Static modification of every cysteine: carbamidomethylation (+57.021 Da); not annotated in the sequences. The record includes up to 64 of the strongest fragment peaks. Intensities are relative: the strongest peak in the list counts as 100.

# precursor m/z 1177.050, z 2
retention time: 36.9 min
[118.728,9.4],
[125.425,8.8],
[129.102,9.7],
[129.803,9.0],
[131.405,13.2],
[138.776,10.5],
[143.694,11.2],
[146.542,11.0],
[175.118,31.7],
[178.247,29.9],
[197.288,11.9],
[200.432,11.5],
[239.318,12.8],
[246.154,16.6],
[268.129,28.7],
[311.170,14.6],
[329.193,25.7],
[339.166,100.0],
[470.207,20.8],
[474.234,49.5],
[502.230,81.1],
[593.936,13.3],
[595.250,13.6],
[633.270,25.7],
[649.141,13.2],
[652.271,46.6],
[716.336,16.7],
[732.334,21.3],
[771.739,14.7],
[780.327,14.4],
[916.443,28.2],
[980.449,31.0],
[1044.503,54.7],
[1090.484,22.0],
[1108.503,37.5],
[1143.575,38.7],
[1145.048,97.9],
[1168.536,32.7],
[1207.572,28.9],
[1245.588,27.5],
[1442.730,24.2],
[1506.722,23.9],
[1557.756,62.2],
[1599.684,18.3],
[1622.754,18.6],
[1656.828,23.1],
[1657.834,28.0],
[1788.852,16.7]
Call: D(-h2o)GLAYMVDGNKVQSLQGSDM(ox)AR, probability 0.85; else something unlisted, probability 0.15
Modifications: dehydration on D1 and oxidation on M20; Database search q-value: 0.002; Measured neutral mass: 2352.085 Da
Marked peaks: b4 (339.166), parent-CH4SO++ (1145.048), b5 (502.230), y15-CH4SO (1557.756), y10-CH4SO (1044.503), a5 (474.234), y6 (652.271), y11-CH4SO (1143.575), y10 (1108.503), parent-NH3++ (1168.536), y1 (175.118), y9 (980.449), y11 (1207.572), b3 (268.129), y9-CH4SO (916.443), y16-CH4SO iso1 (1657.834), b12 (1245.588), y3-CH4SO (329.193), b6 (633.270), y14-CH4SO (1442.730), y14 (1506.722), y16-CH4SO (1656.828), y10-H2O (1090.484), b7 (732.334), y7-CH4SO (716.336), y2 (246.154), a4 (311.170), y7 (780.327), y5 (595.250)

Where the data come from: In terms of species, the sample is from Prevotella intermedia ATCC 25611 = DSM 20706. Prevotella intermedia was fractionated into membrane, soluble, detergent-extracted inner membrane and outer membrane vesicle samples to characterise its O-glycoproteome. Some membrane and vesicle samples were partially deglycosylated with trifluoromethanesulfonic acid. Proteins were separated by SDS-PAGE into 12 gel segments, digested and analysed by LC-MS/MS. Proteolysis was carried out with trypsin. Mass spectrometer used: Orbitrap Fusion Lumos.